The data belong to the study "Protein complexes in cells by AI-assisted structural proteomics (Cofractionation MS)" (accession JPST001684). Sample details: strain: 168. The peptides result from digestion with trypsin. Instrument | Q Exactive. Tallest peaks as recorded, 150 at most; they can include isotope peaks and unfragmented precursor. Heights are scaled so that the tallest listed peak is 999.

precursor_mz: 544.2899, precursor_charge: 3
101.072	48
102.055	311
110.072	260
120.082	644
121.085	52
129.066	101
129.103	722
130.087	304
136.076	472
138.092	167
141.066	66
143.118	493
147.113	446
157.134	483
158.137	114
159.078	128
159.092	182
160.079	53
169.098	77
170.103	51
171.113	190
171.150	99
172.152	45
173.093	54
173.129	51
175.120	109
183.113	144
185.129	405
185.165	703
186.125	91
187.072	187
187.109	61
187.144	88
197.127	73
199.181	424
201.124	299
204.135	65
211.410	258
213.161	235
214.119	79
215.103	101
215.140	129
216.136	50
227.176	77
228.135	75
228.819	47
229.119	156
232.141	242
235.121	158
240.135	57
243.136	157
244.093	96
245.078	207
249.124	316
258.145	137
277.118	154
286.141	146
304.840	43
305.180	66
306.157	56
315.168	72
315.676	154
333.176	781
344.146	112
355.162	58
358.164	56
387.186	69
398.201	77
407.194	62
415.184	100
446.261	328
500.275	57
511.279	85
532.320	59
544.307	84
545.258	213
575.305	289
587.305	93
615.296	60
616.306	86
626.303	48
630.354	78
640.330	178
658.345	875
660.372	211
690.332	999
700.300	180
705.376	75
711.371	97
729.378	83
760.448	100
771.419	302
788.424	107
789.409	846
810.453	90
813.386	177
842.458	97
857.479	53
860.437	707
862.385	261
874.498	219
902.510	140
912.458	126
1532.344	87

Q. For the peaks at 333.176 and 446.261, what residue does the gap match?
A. The difference is 113.085, which corresponds to leucine or isoleucine (L/I), residue mass 113.084.

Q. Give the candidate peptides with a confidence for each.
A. ASKEELLAVDEIGEK (firm, 99%)

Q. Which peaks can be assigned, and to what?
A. 102.055 (immonium E), 129.103 (y1-H2O), 130.087 (y1-NH3), 141.066 (b2-H2O), 147.113 (y1), 159.078 (b2), 258.145 (y2-H2O), 286.141 (internal AVD), 315.168 (y3-H2O), 333.176 (y3), 344.146 (internal VDE), 358.164 (internal DEI), 387.186 (internal KEE), 398.201 (b4-H2O), 415.184 (internal AVDE), 446.261 (y4), 500.275 (internal KEEL), 575.305 (y5), 640.330 (b6-H2O), 658.345 (b6), 690.332 (y6), 771.419 (b7), 789.409 (y7), 842.458 (b8), 860.437 (y8)

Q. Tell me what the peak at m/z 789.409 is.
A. The ion at m/z 789.409 is y7, corresponding to the last 7 residues (VDEIGEK), charge 1+.

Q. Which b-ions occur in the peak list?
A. b2, b6, b7 and b8.

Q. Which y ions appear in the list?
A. y1, y3, y4, y5, y6, y7 and y8.

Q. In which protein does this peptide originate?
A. DNA ligase (ligA, O31498), residues 536 to 550.